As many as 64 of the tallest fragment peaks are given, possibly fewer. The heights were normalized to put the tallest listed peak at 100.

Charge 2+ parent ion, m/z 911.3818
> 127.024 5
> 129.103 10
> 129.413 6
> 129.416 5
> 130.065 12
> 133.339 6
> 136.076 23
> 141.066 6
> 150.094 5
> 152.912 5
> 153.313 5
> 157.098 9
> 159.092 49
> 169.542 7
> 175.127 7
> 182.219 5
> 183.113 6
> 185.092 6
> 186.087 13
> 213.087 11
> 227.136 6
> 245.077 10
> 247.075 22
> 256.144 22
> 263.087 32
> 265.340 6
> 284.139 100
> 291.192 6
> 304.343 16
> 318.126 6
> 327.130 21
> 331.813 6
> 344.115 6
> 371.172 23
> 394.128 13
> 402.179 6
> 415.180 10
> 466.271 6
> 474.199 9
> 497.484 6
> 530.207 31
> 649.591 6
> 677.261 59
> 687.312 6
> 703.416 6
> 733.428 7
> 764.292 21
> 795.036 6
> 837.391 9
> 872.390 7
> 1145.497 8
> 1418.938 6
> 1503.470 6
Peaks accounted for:
* 159.092 = imm(W)
* 186.087 = b2
* 245.077 = y2-18
* 263.087 = y2
* 327.130 = internal-NPD
* 371.172 = internal-WSP
* 394.128 = y3
* 415.180 = internal-PWM
* 474.199 = internal-PDNF
* 530.207 = internal-PWMD
* 677.261 = y5
* 764.292 = y6
* 872.390 = b9
* 1145.497 = b11
Putative peptide: ANPDNFGGVWSPWMDE (90%)
Modifications: none | Calculated mass: 1820.7464 Da | Precursor mass error: +1.4 ppm | Intensity explained: 43% | Cleavages seen: 6 of 15 | Cleavage: one end was not made by the enzyme | Order taken from the database: A1-N2, P3-V9, P12-W13, D15-E16

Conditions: The proteins were cleaved with trypsin. The mass spectrometer used for acquisition was Q Exactive.